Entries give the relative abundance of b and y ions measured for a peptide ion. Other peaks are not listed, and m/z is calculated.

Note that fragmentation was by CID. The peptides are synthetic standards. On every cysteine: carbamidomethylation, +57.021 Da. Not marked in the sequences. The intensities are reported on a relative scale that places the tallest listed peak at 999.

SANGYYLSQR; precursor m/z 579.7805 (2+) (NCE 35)
175.119 61 y1
273.119 40 b3
303.178 126 y2
330.141 78 b4
390.210 600 y3
415.214 61 y6++
493.204 282 b5
500.746 878 y8++
503.294 479 y4
536.265 307 y9++
656.267 162 b6
666.357 999 y5
769.352 205 b7
829.420 351 y6
856.384 65 b8
886.442 348 y7
984.442 117 b9
1000.485 154 y8

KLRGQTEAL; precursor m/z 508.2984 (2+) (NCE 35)
203.139 70 y2
228.158 2 b4++
242.186 4 b2
292.187 5 b5++
332.182 10 y3
342.711 42 b6++
387.709 4 y7++
398.287 210 b3
407.233 379 b7++
442.751 999 b8++
455.309 20 b4
561.288 2 y5
583.367 61 b5
618.309 8 y6
684.415 30 b6
774.410 48 y7
813.458 114 b7
884.495 36 b8
887.495 94 y8

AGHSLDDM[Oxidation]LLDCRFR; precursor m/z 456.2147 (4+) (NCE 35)
129.066 7 b2
160.101 2 y3+++
175.119 20 y1
177.082 1 b4++
213.445 15 y4+++
233.624 15 b5++
239.648 3 y3++
266.125 13 b3
289.482 25 y6+++
291.138 35 b6++
319.663 999 y4++
322.187 8 y2
327.176 37 y7+++
348.651 99 b7++
353.157 53 b4
376.188 138 y8+++
377.177 242 y5++
414.530 294 y9+++
422.169 282 b8++
433.719 841 y6++
452.873 1 y10+++
466.241 25 b5
478.711 126 b9++
490.261 878 y7++
490.567 878 y11+++
500.891 12 b13+++
519.578 37 y12+++
535.253 57 b10++
563.778 200 y8++
565.264 27 y13+++
581.268 157 b6
584.271 117 y14+++
592.766 353 b11++
621.292 81 y9++
638.319 4 y4
672.782 3 b12++
678.805 64 y10++
696.295 76 b7
735.347 2 y11++
750.832 3 b13++
753.346 5 y5
824.366 3 b14++
843.330 68 b8
866.430 1 y6
956.414 21 b9
1069.498 1 b10
1126.550 1 y8

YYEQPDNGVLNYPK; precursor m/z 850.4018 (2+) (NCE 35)
244.166 12 y2
327.134 108 b2
407.229 50 y3
456.177 83 b3
510.261 1 y9++
521.272 45 y4
558.788 82 y10++
584.235 193 b4
622.817 28 y11++
634.356 101 y5
681.288 8 b5
687.338 45 y12++
733.424 13 y6
768.870 25 y13++
790.446 80 y7
796.315 24 b6
904.489 53 y8
910.358 20 b7
967.379 7 b8
1019.516 33 y9
1066.448 34 b9
1116.568 999 y10
1179.532 26 b10
1244.627 87 y11
1293.575 33 b11
1373.670 42 y12
1456.638 46 b12
1536.733 1 y13
1553.691 1 b13

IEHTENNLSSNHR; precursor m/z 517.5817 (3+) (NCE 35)
156.593 3 y2++
175.119 37 y1
190.600 1 b3++
213.614 3 y3++
241.124 1 b4++
243.134 69 b2
257.130 23 y4++
300.646 94 y5++
305.645 3 b5++
312.178 27 y2
362.667 28 b6++
380.193 83 b3
414.210 15 y7++
419.688 143 b7++
426.221 66 y3
471.231 25 y8++
481.241 22 b4
513.253 20 y4
535.752 22 y9++
563.262 2 b10++
600.285 999 y5
610.283 31 b5
620.284 3 b11++
654.806 370 y11++
688.813 33 b12++
713.369 58 y6
719.327 75 y12++
724.326 36 b6
827.412 6 y7
838.369 269 b7
941.455 3 y8
951.453 32 b8
1038.485 5 b9
1070.497 4 y9
1125.517 1 b10
1171.545 2 y10
1239.560 2 b11

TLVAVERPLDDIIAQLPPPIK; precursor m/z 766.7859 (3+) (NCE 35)
215.139 1 b2
227.655 1 y4++
260.197 1 y2
276.181 2 y5++
314.207 10 b3
332.723 1 y6++
357.250 24 y3
385.232 11 b7++
385.245 11 b4
396.753 6 y7++
432.271 7 y8++
454.302 108 y4
484.313 11 b5
488.813 22 y9++
490.300 3 b9++
545.355 4 y10++
547.814 3 b10++
551.355 999 y5
605.327 52 b11++
613.356 13 b6
660.382 16 y12++
661.869 122 b12++
664.439 156 y6
716.924 1 y13++
769.457 12 b7
792.498 127 y7
863.535 139 y8
866.509 68 b8
976.619 69 y9
979.594 15 b9
1089.703 2 y10
1094.620 12 b10
1099.151 1 y20++
1204.730 3 y11
1209.647 33 b11
1319.757 1 y12
1322.731 66 b12
1435.816 24 b13
1506.853 12 b14
1634.911 3 b15
1747.995 19 b16

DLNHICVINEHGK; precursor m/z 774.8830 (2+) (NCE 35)
229.118 5 b2
341.193 114 y3
343.161 10 b3
349.185 7 y6++
377.171 5 b6++
470.236 47 y4
480.220 305 b4
483.247 5 b8++
535.277 14 y9++
540.269 5 b9++
584.279 237 y5
593.304 384 b5
603.806 258 y10++
604.790 132 b10++
660.828 207 y11++
673.320 160 b11++
697.363 203 y6
701.830 221 b12++
717.370 318 y12++
753.335 180 b6
796.431 123 y7
852.403 155 b7
956.462 999 y8
965.487 226 b8
1069.546 482 y9
1079.530 93 b9
1206.605 84 y10
1208.573 228 b10
1320.648 12 y11
1345.632 67 b11
1402.653 5 b12

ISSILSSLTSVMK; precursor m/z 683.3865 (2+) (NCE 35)
201.123 19 b2
278.153 68 y2
288.155 42 b3
377.222 53 y3
383.212 188 y7++
401.239 165 b4
464.254 312 y4
483.270 24 y9++
514.324 179 b5
539.812 9 y10++
565.301 359 y5
583.328 142 y11++
601.356 46 b6
626.844 19 y12++
678.385 6 y6
688.388 11 b7
765.417 393 y7
801.472 53 b8
852.450 999 y8
902.519 86 b9
965.534 641 y9
989.551 15 b10
1078.618 72 y10
1088.620 23 b11
1165.650 208 y11
1219.660 36 b12
1252.682 50 y12

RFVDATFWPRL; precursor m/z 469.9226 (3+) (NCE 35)
132.102 2 y1
193.132 36 y3++
202.126 1 b3++
286.171 252 y4++
288.203 22 y2
295.158 18 b5++
304.177 1 b2
345.682 157 b6++
359.705 451 y5++
385.256 923 y3
403.245 15 b3
410.229 817 y6++
419.216 179 b7++
445.748 8 y7++
503.261 173 y8++
512.256 511 b8++
518.272 25 b4
560.782 16 b9++
571.335 999 y4
589.309 122 b5
626.330 1 y10++
638.833 88 b10++
690.357 332 b6
718.404 181 y5
819.451 49 y6
837.425 319 b7
1005.515 4 y8
1023.505 12 b8

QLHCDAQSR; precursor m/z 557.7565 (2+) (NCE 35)
175.119 82 y1
231.127 8 y4++
242.150 47 b2
262.151 32 y2
270.123 42 b4++
327.637 13 b5++
363.155 11 b6++
368.656 19 y6++
379.209 70 b3
390.210 53 y3
427.185 53 b7++
437.185 384 y7++
461.247 133 y4
493.727 154 y8++
539.240 999 b4
576.274 69 y5
654.266 57 b5
725.304 191 b6
736.304 121 y6
853.362 17 b7
873.363 187 y7
940.394 46 b8
986.447 77 y8

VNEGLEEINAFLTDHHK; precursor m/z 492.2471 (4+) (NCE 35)
141.082 1 y3+++
147.113 2 y1
179.424 1 y4+++
211.119 4 y3++
213.107 6 y5+++
214.119 29 b2
268.632 2 y4++
284.172 7 y2
319.156 3 y5++
323.503 6 y8+++
343.161 24 b3
361.517 61 y9+++
375.698 11 y6++
399.212 140 y10+++
400.183 185 b4
421.231 20 y3
449.233 108 y7++
484.751 63 y8++
485.241 36 y12+++
513.267 272 b5
522.935 4 y13+++
536.258 10 y4
541.773 624 y9++
541.942 624 y14+++
584.957 32 y15+++
598.315 341 y10++
607.292 19 b16+++
622.971 35 y16+++
637.305 11 y5
642.309 115 b6
662.836 999 y11++
727.357 226 y12++
750.389 2 y6
771.352 290 b7
812.410 7 y14++
841.905 1 b15++
876.931 1 y15++
884.436 12 b8
897.458 3 y7
910.434 1 b16++
968.495 1 y8
998.479 4 b9
1069.516 1 b10
1216.584 1 b11